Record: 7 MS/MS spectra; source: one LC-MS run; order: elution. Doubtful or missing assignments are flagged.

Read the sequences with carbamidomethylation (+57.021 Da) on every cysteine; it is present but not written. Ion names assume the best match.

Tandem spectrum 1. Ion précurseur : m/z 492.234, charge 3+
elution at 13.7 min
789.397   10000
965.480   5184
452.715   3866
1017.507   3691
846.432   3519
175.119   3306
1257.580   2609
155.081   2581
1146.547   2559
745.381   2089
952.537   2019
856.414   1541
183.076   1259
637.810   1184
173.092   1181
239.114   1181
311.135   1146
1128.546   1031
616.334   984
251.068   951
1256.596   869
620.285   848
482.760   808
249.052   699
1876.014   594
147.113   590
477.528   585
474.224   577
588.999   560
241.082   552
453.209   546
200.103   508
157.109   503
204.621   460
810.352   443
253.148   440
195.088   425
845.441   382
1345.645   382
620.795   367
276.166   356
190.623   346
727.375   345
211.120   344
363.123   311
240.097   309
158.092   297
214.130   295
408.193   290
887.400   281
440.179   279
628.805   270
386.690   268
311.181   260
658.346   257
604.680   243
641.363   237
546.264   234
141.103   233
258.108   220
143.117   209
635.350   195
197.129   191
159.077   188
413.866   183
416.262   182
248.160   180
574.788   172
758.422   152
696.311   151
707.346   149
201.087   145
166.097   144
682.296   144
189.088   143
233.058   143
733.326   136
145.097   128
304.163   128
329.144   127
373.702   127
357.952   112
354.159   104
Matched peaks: 175.119 -> y1 +R, 304.163 -> y2 +E, 546.264 -> y4 +NQ, 789.397 -> y6 +SR, 452.715 -> y7^2+ +N(deam), 1017.507 -> y8 +L, 1146.547 -> y9 +E, 637.810 -> y10^2+ +Q, 1345.645 -> y11 +A, 201.087 -> b2 +EA, 329.144 -> b3 +Q, 157.109 -> y1-H2O, 158.092 -> y1-NH3, 386.690 -> y6-NH3^2+, 887.400 -> y7-NH3, 1128.546 -> y9-H2O, 1256.596 -> y10-H2O, 1257.580 -> y10-NH3, 628.805 -> y10-H2O^2+, 183.076 -> b2-H2O, 311.135 -> b3-H2O, 440.179 -> b4-H2O, 173.092 -> a2, 200.103 -> int(AQ), 240.097 -> int(QE-H2O), 258.108 -> int(QE)
Rank 1: EAQELN(deam)SRNQER
Conf.: high
Chemical formula: C57H95N21O25 | Backbone bonds with an ion: 9 of 11 | Taxon: Homo sapiens

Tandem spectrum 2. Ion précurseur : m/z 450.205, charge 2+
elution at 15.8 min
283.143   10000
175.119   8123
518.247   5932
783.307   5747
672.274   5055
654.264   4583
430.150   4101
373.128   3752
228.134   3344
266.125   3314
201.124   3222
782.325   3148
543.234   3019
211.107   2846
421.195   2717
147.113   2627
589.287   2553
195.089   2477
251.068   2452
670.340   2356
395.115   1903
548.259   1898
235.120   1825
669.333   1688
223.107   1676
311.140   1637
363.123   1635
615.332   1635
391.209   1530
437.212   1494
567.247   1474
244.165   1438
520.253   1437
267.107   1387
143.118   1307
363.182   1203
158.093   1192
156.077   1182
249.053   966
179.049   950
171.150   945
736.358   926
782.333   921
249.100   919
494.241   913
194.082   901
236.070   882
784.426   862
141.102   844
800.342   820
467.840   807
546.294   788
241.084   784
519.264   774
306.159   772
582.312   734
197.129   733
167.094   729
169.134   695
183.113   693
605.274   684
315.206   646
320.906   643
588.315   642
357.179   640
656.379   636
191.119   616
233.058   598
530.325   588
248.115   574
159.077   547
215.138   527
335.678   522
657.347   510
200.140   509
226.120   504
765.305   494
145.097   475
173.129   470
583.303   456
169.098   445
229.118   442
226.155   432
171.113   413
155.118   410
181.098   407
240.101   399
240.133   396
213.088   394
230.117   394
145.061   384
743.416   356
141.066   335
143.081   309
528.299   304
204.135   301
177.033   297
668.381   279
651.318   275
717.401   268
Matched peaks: 179.049 -> y1 +C, 236.070 -> y2 +G, 373.128 -> y3 +H, 430.150 -> y4 +G, 543.234 -> y5 +L, 672.274 -> y6 +E, 800.342 -> y7 +Q, 228.134 -> b2 +VQ, 357.179 -> b3 +E, 654.264 -> y6-H2O, 782.325 -> y7-H2O, 783.307 -> y7-NH3, 211.107 -> b2-NH3, 200.140 -> a2, 437.212 -> int(ELGH)
Rank 1: VQELGHGC
Conf.: high
Chemical formula: C36H58N12O13S | Backbone bonds with an ion: 7 of 7 | Taxon: Homo sapiens | Cleavage: one end was not made by the enzyme

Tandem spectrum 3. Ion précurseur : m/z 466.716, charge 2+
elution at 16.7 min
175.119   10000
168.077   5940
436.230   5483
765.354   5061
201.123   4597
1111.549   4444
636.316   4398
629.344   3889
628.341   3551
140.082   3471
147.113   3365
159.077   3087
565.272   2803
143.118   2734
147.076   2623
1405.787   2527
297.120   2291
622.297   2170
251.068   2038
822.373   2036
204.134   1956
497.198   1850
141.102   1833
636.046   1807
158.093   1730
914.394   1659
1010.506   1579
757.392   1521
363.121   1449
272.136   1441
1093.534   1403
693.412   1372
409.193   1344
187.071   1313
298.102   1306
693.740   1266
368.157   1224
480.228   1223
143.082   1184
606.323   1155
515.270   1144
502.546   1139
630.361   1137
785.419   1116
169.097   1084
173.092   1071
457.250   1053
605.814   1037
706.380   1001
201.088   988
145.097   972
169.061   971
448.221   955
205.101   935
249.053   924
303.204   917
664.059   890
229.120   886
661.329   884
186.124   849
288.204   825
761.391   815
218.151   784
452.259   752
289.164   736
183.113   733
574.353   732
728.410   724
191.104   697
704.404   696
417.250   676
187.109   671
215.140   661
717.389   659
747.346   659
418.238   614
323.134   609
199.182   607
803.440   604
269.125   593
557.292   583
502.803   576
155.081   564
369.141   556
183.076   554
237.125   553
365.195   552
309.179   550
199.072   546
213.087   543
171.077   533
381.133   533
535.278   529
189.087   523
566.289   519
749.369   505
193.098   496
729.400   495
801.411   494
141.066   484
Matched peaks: -
Rank 1: no confident match

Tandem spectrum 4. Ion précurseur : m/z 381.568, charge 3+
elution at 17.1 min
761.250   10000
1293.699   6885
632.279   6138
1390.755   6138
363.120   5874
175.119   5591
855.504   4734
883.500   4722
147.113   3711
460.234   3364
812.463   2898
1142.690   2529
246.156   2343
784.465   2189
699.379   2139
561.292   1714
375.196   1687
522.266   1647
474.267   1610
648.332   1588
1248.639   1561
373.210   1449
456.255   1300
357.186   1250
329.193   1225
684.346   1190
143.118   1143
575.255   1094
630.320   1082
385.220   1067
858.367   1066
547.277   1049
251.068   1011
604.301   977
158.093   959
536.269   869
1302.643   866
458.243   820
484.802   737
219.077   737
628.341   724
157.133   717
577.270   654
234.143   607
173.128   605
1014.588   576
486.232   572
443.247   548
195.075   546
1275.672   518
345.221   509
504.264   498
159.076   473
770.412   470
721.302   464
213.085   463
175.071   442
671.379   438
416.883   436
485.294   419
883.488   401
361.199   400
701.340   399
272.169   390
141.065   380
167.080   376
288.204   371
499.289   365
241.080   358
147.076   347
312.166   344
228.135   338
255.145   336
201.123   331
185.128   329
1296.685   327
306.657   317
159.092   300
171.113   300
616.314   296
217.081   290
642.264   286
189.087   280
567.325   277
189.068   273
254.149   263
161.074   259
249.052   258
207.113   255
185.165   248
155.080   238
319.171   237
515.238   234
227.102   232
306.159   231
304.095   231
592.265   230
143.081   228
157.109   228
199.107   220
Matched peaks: 147.113 -> y1 +K, 357.186 -> b3 +RAE, 486.232 -> b4 +E, 628.341 -> b5 +K(me), 699.379 -> b6 +A, 812.463 -> b7 +L, 883.500 -> b8 +A, 306.159 -> b5-NH3^2+, 329.193 -> a3, 671.379 -> a6, 784.465 -> a7, 855.504 -> a8, 1142.690 -> parent
Rank 1: RAEEK(me)ALAIK
Conf.: fairly high
Chemical formula: C50H91N15O15 | Backbone bonds with an ion: 7 of 9 | Taxon: Homo sapiens

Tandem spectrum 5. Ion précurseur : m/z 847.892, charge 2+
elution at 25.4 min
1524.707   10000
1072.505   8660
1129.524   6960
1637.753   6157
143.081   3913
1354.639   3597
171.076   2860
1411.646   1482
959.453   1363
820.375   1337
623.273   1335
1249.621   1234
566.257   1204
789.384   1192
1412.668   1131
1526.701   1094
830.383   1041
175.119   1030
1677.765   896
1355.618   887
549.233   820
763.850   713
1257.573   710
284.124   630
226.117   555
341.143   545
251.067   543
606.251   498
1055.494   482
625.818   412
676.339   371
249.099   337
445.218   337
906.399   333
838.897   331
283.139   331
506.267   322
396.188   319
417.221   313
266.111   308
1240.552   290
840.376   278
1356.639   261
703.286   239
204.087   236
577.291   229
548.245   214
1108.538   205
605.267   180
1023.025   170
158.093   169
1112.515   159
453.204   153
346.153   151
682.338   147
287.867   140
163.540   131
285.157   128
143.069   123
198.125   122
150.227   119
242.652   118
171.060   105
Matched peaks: 175.119 -> y1 +R, 506.267 -> y4 +PSF, 676.339 -> y6 +P(ox)G, 789.384 -> y7 +P(ox), 959.453 -> y9 +P(ox)G, 1072.505 -> y10 +P(ox), 1129.524 -> y11 +G, 1257.573 -> y12 +Q, 1354.639 -> y13 +P, 1411.646 -> y14 +G, 1524.707 -> y15 +P(ox), 1637.753 -> y16 +P(ox), 171.076 -> b2 +GP(ox), 284.124 -> b3 +P(ox), 341.143 -> b4 +G, 566.257 -> b6 +PQ, 623.273 -> b7 +G, 906.399 -> b10 +P(ox)P(ox)G, 158.093 -> y1-NH3, 1055.494 -> y10-NH3, 1112.515 -> y11-NH3, 1240.552 -> y12-NH3, 266.111 -> b3-H2O, 548.245 -> b6-H2O, 549.233 -> b6-NH3, 605.267 -> b7-H2O, 606.251 -> b7-NH3, 143.081 -> a2, 838.897 -> parent-H2O^2+, 198.125 -> int(PQ-CO), 226.117 -> int(PQ), 283.139 -> int(GPQ), 396.188 -> int(P(ox)GPQ)
Rank 1: GP(ox)P(ox)GPQGP(ox)P(ox)GP(ox)P(ox)GPSFR
Conf.: medium

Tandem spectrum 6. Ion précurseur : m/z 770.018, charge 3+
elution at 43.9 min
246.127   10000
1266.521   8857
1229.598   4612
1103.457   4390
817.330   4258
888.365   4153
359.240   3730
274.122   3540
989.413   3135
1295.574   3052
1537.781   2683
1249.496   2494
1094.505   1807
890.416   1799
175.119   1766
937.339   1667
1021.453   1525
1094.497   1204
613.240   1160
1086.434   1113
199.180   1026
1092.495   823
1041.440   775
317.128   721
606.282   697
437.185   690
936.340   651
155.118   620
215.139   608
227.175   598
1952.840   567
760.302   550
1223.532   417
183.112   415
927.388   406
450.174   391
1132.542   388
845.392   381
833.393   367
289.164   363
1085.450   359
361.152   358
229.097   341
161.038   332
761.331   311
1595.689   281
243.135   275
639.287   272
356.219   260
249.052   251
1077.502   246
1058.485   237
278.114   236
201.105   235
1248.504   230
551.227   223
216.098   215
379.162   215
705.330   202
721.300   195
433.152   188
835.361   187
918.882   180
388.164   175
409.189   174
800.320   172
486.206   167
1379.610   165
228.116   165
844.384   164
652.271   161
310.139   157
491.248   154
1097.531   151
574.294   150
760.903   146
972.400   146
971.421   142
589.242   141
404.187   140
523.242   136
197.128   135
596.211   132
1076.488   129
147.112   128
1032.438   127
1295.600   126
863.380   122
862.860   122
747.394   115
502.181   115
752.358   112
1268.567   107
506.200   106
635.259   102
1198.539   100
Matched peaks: 175.119 -> y1 +R, 491.248 -> y3 +RC, 246.127 -> y3^2+, 606.282 -> y4 +D, 721.300 -> y5 +N(deam), 361.152 -> y5^2+, 1094.505 -> y8 +PYL, 1595.689 -> y12, 862.860 -> y13^2+ +E, 927.388 -> y14^2+ +E, 1952.840 -> y15 +V, 1041.440 -> y16^2+ +E, 227.175 -> b2 +II, 356.219 -> b3 +E, 589.242 -> y4-NH3, 409.189 -> y6-NH3^2+, 1076.488 -> y8-H2O, 918.882 -> y14-NH3^2+, 1032.438 -> y16-H2O^2+, 199.180 -> a2, 502.181 -> int(EQED)
Rank 1: IIEVEEEQEDPYLN(deam)DRCR
Conf.: high
Chemical formula: C96H150N26O38S | Backbone bonds with an ion: 10 of 17 | Taxon: Homo sapiens

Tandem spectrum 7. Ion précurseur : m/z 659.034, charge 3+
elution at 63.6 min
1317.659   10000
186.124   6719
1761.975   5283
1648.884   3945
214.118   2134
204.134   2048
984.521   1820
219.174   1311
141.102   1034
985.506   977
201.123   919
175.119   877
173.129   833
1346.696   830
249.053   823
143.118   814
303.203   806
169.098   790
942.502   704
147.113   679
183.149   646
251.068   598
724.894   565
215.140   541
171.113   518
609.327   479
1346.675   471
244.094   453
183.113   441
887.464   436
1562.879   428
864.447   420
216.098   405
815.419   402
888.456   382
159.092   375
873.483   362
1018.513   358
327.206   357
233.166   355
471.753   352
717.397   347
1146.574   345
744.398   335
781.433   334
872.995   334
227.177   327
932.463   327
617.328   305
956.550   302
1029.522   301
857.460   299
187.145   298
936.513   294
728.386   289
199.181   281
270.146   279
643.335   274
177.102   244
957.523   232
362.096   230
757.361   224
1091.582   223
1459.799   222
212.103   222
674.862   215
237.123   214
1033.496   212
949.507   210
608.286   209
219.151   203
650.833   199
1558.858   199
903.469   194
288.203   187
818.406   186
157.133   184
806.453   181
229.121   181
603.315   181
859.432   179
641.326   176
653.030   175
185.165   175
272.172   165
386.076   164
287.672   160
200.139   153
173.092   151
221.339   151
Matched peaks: 147.113 -> y1 +K, 204.134 -> y2 +G, 303.203 -> y3 +V, 806.453 -> y7, 1091.582 -> y10 +GEV, 724.894 -> y13^2+ +TNK(me), 781.433 -> y14^2+ +L, 1648.884 -> y15 +S, 1761.975 -> y16 +L, 214.118 -> b2 +NV, 327.206 -> b3 +L, 186.124 -> a2, 653.030 -> parent-H2O^3+
Rank 1: NVLSLTNK(me)GEVFNELVGK
Conf.: fairly high
Chemical formula: C88H147N23O28 | Backbone bonds with an ion: 9 of 17 | Taxon: Homo sapiens

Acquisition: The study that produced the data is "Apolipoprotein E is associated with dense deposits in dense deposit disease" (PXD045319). The sample was obtained from Homo sapiens. The study compares the glomerular proteome of two forms of C3 glomerulopathy, dense deposit disease and C3 glomerulonephritis, to explain why deposits appear dense only in dense deposit disease. Glomeruli were laser-microdissected from kidney biopsies of patient cases and controls and analysed by label-free LC-MS/MS. The proteins underwent trypsin digestion.